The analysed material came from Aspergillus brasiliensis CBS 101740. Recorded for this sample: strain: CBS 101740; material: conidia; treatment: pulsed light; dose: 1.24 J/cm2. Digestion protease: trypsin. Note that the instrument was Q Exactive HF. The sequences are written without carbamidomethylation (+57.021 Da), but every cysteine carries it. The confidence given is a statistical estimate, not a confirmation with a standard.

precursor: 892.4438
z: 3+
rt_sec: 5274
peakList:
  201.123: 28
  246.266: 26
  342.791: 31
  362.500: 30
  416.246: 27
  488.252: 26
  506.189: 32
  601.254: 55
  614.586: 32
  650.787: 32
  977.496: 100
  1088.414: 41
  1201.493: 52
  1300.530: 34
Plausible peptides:
#1 IGGDDESGDGANIVLSVVGFAADGQALK, uncertain, 60%
Neutral mass: 2674.310 Da
Peak annotations: 977.496 is y10 | 1088.414 is b12 | 1201.493 is b13